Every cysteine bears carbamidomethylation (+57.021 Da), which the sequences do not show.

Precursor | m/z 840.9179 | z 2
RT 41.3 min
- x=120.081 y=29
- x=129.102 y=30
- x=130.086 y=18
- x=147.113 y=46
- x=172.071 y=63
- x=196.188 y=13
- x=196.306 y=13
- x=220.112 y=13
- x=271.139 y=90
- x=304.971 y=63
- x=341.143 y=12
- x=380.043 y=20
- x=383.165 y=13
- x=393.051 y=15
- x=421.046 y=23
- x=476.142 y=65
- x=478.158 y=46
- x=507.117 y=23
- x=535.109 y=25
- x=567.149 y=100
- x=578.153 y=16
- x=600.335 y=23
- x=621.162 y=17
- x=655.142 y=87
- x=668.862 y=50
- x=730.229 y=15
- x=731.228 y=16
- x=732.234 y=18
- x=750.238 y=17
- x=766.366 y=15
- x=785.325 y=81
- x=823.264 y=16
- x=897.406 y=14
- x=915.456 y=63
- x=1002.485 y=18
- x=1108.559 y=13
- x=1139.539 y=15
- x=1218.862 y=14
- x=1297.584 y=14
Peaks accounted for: y_1 = 147.113 | y_5 = 600.335 | y_8 = 915.456 | y_9 = 1002.485 | y_10 = 1139.539 | b_2 = 172.071 | b_3 = 271.139 | y_1-H2O = 129.102 | y_1-NH3 = 130.086 | int(PEN) = 341.143 | int(ASHS) = 383.165
Peptide: GNVLASHSPMSPENIK
Probability: 90%
PTMs: none
Monoisotopic mass: 1679.8301 Da
Error: -5.3 ppm
Bond coverage: 7 of 15
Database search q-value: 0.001
Source protein: Dedicator of cytokinesis protein 3 (Dock3, Q8CIQ7)
Species: Mus musculus
Measured neutral mass: 1679.821 Da

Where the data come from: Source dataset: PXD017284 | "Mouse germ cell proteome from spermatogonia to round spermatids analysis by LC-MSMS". Species: Mus musculus. Conditions of this sample: material: male germ cells; fraction: fraction 3. Protein digestion was performed with trypsin. Instrument: Q Exactive HF, HCD.